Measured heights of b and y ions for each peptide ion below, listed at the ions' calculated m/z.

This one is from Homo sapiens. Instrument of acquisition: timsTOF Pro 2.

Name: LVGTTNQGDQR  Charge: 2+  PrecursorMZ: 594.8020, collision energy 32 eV
976.444 100 [y(9)]
919.423 55 [y(8)]
818.375 51 [y(7)]
717.327 35 [y(6)]
603.284 33 [y(5)]
475.226 58 [y(4)]
303.178 38 [y(2)]

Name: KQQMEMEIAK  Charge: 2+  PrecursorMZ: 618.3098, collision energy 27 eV
1107.517 73 [y(9)]
979.459 50 [y(8)]
851.400 38 [y(7)]
720.360 47 [y(6)]
516.260 47 [b(4)]
385.219 89 [b(3)]
257.161 100 [b(2)]

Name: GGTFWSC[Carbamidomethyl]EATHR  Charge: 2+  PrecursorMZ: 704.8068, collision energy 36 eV
1046.447 69 [y(8)]
860.368 65 [y(7)]
773.336 56 [y(6)]
636.278 98 [b(6)]
613.305 100 [y(5)]
484.263 88 [y(4)]
312.178 72 [y(2)]

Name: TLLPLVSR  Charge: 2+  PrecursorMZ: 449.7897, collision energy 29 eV
797.524 3 [y(7)]
684.440 45 [y(6)]
571.356 100 [y(5)]
474.303 27 [y(4)]
361.219 32 [y(3)]

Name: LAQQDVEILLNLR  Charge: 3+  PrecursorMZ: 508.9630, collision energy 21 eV
1010.552 54 [b(9)]
897.468 88 [b(8)]
628.414 100 [y(5)]
515.330 80 [y(4)]
402.246 86 [y(3)]
258.169 41 [y(4)++]

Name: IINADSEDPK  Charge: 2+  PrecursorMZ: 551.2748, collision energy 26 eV
988.458 23 [y(9)]
875.374 100 [y(8)]
858.384 45 [b(8)]
761.331 70 [y(7)]
690.294 53 [y(6)]
575.267 48 [y(5)]
527.282 35 [b(5)]
341.218 52 [b(3)]
244.166 71 [y(2)]
227.175 65 [b(2)]

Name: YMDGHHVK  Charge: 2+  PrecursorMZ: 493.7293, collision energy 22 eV
840.346 40 [b(7)]
823.388 38 [y(7)]
741.277 67 [b(6)]
692.347 100 [y(6)]
604.218 39 [b(5)]
577.320 36 [y(5)]
410.138 48 [b(3)]
383.240 79 [y(3)]
295.111 63 [b(2)]

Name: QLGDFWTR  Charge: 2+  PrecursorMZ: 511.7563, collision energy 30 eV
894.447 40 [y(7)]
781.363 55 [y(6)]
724.341 27 [y(5)]
609.314 100 [y(4)]
561.267 29 [b(5)]
462.246 40 [y(3)]

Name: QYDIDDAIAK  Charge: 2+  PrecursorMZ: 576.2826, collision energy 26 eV
1023.499 36 [y(9)]
1005.452 29 [b(9)]
860.436 71 [y(8)]
821.331 42 [b(7)]
745.409 33 [y(7)]
632.325 100 [y(6)]
517.298 34 [y(5)]
402.271 61 [y(4)]
292.129 52 [b(2)]

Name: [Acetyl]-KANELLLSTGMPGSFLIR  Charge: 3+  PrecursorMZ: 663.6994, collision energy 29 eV
1278.688 30 [y(12)]
911.520 36 [b(8)]
874.474 100 [y(16)++]
851.448 14 [b(16)++]
817.453 46 [y(15)++]
752.931 45 [y(14)++]
711.404 40 [b(6)]
696.389 86 [y(13)++]
649.345 74 [b(12)++]
639.847 35 [y(12)++]
598.320 48 [b(5)]
485.235 27 [b(4)]
460.755 47 [y(8)++]
356.193 33 [b(3)]
242.150 42 [b(2)]

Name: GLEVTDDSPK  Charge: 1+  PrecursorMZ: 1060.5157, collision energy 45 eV
890.410 24 [y(8)]
817.357 66 [b(8)]
730.325 53 [b(7)]
662.299 86 [y(6)]
561.251 100 [y(5)]
399.224 28 [b(4)]
331.198 40 [y(3)]

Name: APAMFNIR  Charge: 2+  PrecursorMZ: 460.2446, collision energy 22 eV
848.445 61 [y(7)]
751.392 100 [y(6)]
680.355 87 [y(5)]
632.286 19 [b(6)]
549.314 89 [y(4)]
518.243 21 [b(5)]
402.246 27 [y(3)]
371.175 47 [b(4)]

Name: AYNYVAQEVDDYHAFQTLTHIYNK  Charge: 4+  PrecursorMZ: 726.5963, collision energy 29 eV
1472.765 27 [y(12)]
1264.668 42 [y(10)]
1147.048 4 [y(19)++]
1111.529 62 [y(18)++]
1047.500 48 [y(17)++]
1038.489 57 [b(9)]
989.541 41 [y(8)]
982.979 48 [y(16)++]
818.418 51 [y(13)++]
775.410 77 [y(6)]
682.320 45 [b(6)]
674.362 5 [y(5)]
632.838 56 [y(10)++]
611.282 36 [b(5)]
537.303 47 [y(4)]
512.214 100 [b(4)]
349.151 51 [b(3)]
235.108 77 [b(2)]

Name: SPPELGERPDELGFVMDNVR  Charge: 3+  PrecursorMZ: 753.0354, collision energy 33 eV
1391.662 38 [y(12)]
1050.540 26 [y(9)]
1037.007 100 [y(18)++]
988.481 70 [y(17)++]
937.456 24 [y(8)]
923.959 44 [y(16)++]
867.417 63 [y(15)++]
838.907 71 [y(14)++]
812.404 42 [b(15)++]
774.385 42 [y(13)++]
733.366 10 [y(6)]
660.825 88 [b(12)++]
634.298 50 [y(5)]
581.293 13 [b(6)]
524.271 50 [b(5)]
411.187 36 [b(4)]
388.230 65 [y(3)]
274.187 45 [y(2)]